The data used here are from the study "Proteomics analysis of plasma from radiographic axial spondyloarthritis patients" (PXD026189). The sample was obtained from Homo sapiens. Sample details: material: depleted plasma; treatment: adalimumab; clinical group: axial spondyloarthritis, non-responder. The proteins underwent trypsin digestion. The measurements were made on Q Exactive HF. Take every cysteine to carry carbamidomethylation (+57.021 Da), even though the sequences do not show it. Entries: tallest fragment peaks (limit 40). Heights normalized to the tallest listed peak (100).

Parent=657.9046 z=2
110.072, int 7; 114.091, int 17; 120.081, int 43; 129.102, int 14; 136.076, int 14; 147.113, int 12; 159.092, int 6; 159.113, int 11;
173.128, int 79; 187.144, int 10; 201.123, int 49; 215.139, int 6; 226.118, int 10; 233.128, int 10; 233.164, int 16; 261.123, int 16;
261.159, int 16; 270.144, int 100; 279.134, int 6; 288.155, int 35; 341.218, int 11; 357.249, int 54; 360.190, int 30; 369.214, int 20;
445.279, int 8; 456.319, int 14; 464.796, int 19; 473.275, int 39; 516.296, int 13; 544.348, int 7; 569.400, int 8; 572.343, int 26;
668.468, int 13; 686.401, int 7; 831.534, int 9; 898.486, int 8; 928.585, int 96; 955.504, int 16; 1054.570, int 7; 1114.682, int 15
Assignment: SLSVPYVIVPLK
Estimated confidence: 0.99
Modified residues: none; Theoretical neutral mass: 1313.7959 Da; Error: -0.9 ppm; Intensity explained: 75%; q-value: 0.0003; Protein's organism: Homo sapiens; Neutral mass: 1313.795 Da; Peptide ends: one end was not made by the enzyme; Stretches of unproven order: S1-L2, P10-L11
Annotated peaks:
129.10,y1-H2O
136.08,Imm-Y
147.11,y1
173.13,a2
201.12,b2
233.13,internal PY-CO
261.12,internal PY
270.14,b3-H2O
288.16,b3
357.25,y3
360.19,internal VPY
369.21,b4-H2O
456.32,y4
464.80,y8^2
473.28,internal PYVI
569.40,y5
572.34,internal PYVIV
668.47,y6
831.53,y7
928.59,y8
1114.68,y10